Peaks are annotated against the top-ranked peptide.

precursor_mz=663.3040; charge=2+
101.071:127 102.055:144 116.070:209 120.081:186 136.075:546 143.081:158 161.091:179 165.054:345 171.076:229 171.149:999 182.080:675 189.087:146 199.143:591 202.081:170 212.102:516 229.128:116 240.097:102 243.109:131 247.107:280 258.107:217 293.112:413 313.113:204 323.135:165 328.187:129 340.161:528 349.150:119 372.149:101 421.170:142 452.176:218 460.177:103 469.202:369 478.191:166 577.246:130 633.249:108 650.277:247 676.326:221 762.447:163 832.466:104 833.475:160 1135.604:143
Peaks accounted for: 182.080 is y1, 650.277 is y5, 199.143 is b2, 328.187 is b3, 676.326 is b6, 293.112 is y2-H2O, 421.170 is y3-H2O, 633.249 is y5-NH3, 171.149 is a2, 202.081 is internal SN, 212.102 is internal PN, 240.097 is internal QE-H2O, 243.109 is internal NQ, 258.107 is internal QE, 340.161 is internal PNQ, 349.150 is internal SNF, 372.149 is internal NQE, 469.202 is internal PNQE, 478.191 is internal ESNF, 101.071 is imm(Q), 102.055 is imm(E), 120.081 is imm(F), 136.075 is imm(Y)
Interpretation: VVESNFPNQEY
Certainty: 80%
Measured neutral mass: 1324.593 Da

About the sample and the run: Sample species: Homo sapiens. Experimental condition: material: saliva. The protein sample was treated with trypsin for digestion. Fragmentation was carried out by HCD, with Q Exactive as the instrument.